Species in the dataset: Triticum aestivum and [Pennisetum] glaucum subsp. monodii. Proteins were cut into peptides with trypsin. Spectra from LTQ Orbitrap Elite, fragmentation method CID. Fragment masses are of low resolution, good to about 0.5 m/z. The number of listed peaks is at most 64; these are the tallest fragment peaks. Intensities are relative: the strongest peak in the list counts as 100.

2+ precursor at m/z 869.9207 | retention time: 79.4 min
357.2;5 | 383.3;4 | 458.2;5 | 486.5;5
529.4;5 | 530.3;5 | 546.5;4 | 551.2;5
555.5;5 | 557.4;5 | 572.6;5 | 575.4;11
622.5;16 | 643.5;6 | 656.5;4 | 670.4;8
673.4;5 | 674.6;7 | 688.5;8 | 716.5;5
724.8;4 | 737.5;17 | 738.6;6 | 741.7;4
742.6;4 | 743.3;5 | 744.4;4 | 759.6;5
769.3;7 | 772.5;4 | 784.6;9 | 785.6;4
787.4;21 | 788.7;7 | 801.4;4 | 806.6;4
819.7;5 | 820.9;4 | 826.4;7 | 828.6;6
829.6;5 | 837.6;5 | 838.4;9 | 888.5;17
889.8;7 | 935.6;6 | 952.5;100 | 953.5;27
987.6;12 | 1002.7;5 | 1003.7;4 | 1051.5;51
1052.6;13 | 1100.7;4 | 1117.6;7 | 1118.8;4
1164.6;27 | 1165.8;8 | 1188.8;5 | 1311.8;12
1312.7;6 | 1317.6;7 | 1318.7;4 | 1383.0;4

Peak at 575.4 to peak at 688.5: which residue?
Gap: 113.1 | Match: leucine or isoleucine (L/I) | Residue mass: 113.1

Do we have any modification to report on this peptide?
Yes, the peptide has oxidation on M15.

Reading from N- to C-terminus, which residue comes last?
Lysine [K].

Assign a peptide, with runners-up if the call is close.
LGADAFLVSQDAEQM[Oxidation]K
P(correct): 0.90
Runners-up: LGADAFLVSQDSEQMK, probability 0.10
More than one peptide fits the precursor and some of the fragments.

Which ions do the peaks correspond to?
551.2	y4
622.5	y5 +A
737.5	y6 +D
952.5	y8 +SQ
1051.5	y9 +V
1164.6	y10 +L
1311.8	y11 +F
656.5	y11^2+
357.2	b4
575.4	b6 +AF
688.5	b7 +L
787.4	b8 +V
1002.7	b10 +SQ
1117.6	b11 +D
1188.8	b12 +A
1317.6	b13 +E
557.4	b6-H2O
670.4	b7-H2O
1100.7	b11-NH3
759.6	a8
738.6	y6 isotope
953.5	y8 isotope
1052.6	y9 isotope
1118.8	b11 isotope
1312.7	y11 isotope
1318.7	b13 isotope

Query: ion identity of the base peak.
m/z 952.5 is assigned as y8, that is, the last 8 residues (SQDAEQMK), charge 1+.

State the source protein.
cinnamyl-alcohol dehydrogenase (LOC123107030, A0A3B6KGT2, Triticum aestivum), residues 221 to 236; it is shared, with other genes numbering 1.

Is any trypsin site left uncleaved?
No, none.